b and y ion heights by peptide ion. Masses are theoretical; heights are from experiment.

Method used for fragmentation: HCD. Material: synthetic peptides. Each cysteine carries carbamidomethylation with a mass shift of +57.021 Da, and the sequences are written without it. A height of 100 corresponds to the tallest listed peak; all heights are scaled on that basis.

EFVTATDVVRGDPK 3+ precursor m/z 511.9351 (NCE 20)
244.166 73 y2
277.118 14 b2
376.187 4 b3
443.243 3 y8++
477.234 1 b4
493.767 21 y9++
529.285 42 y10++
579.809 100 y11++
629.344 33 y12++
645.820 6 b12++
702.878 1 y13++

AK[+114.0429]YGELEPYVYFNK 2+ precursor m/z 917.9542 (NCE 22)
147.113 4 y1
261.156 16 y2
314.182 68 b2
408.224 28 y3
477.246 50 b3
534.267 8 b4
571.287 56 y4
663.310 27 b5
670.356 12 y5
714.346 4 b11++
761.367 2 y12++
776.394 38 b6
787.880 3 b12++
833.419 2 y6
882.436 17 y13++
905.436 81 b7
930.472 100 y7
1059.515 45 y8
1165.552 10 b9
1172.599 35 y9
1264.621 35 b10
1301.641 10 y10
1358.663 59 y11
1427.684 16 b11
1521.726 85 y12
1574.753 7 b12

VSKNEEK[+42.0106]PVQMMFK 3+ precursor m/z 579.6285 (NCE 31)
147.113 18 y1
187.108 6 b2
294.181 12 y2
425.222 11 y3
440.725 18 y7++
525.777 3 y8++
556.262 13 y4
558.288 6 b5
684.321 27 y5
687.331 16 b6
775.889 7 y12++
783.389 21 y6
819.405 22 y13++
857.436 12 b7
880.442 100 y7
1050.547 8 y8
1422.676 3 y11

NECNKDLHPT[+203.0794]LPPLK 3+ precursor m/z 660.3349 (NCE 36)
147.113 36 y1
244.093 16 b2
260.197 9 y2
357.250 16 y3
404.123 5 b3
454.302 100 y4
567.386 8 y5
761.288 17 b6
874.372 14 b7
1011.431 23 b8

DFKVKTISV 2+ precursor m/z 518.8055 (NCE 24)
205.118 33 y2
263.103 11 b2
387.758 39 y7++
416.750 6 b7++
460.266 17 b8++
461.292 100 y8++
490.266 11 b4
547.345 17 y5
646.413 33 y6
774.508 22 y7
832.493 22 b7

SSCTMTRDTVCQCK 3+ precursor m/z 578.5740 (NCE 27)
147.113 6 y1
175.071 21 b2
307.143 6 y2
335.102 3 b3
347.654 2 y5++
435.202 2 y3
533.742 6 y8++
584.266 19 y9++
595.233 12 y4
649.786 36 y10++
694.301 4 y5
700.310 81 y11++
780.325 100 y12++
795.349 2 y6
823.841 15 y13++
824.339 10 b7
910.376 3 y7

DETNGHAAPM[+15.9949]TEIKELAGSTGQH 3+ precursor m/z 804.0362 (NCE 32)
156.077 100 y1
245.077 15 b2
284.135 4 y2
341.157 12 y3
346.124 4 b3
398.665 2 b8++
442.204 8 y4
447.191 3 b9++
514.262 15 y10++
517.189 3 b5
520.709 5 b10++
529.237 5 y5
570.804 4 y11++
586.258 26 y6
635.754 4 b12++
654.248 15 b6
657.295 29 y7
725.285 23 b7
770.379 22 y8
796.322 51 b8
807.893 13 y15++
820.865 9 b15++
843.412 7 y16++
877.407 6 b16++
878.930 12 y17++
899.422 28 y9
912.925 3 b17++
947.460 3 y18++
975.971 5 y19++
1027.517 18 y10
1040.410 5 b10
1128.016 3 b22++
1140.601 4 y11
1270.500 5 b12
1383.584 6 b13

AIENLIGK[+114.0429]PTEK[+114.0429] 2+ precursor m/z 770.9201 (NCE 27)
185.128 13 b2
261.156 18 y1
314.171 4 b3
390.198 6 y2
428.214 19 b4
491.246 2 y3
541.298 42 b5
557.317 2 y8++
588.299 100 y4
614.338 2 y9++
654.382 11 b6
678.859 6 y10++
711.404 2 b7
830.437 17 y5
887.458 72 y6
953.541 20 b8
1000.542 53 y7
1113.626 8 y8
1227.669 6 y9
1280.684 4 b11
1356.712 6 y10